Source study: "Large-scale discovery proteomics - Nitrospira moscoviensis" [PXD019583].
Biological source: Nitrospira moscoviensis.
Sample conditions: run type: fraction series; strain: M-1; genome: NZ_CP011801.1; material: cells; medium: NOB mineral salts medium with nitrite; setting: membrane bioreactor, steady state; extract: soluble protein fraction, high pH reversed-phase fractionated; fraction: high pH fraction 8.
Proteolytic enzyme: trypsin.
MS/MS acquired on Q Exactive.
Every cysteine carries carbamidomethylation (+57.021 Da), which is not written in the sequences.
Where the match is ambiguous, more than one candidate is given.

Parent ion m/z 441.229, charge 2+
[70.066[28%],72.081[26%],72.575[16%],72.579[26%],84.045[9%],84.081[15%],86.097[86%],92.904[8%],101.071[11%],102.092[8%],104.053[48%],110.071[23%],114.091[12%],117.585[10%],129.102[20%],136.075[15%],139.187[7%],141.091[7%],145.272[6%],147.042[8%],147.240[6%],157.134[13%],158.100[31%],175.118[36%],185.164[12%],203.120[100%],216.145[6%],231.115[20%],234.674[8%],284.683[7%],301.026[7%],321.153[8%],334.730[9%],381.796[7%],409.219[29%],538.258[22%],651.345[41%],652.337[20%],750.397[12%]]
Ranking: {"MVLEAYR": 0.99}
Modifications: none | Intensity explained: 56% | Bond coverage: 4 of 6 | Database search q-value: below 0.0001 | Species: Nitrospira moscoviensis | Neutral mass: 880.443 Da | Residues whose order the peaks leave open: M1-V2, A5-Y6
Annotation: y1 = 175.118, y3 = 409.219, y4 = 538.258, y5 = 651.345, b2 = 231.115, y2-NH3 = 321.153, a2 = 203.120, Imm-V = 72.081, Imm-E-H2O = 84.045, Imm-L/I = 86.097, Imm-M = 104.053, Imm-Y = 136.075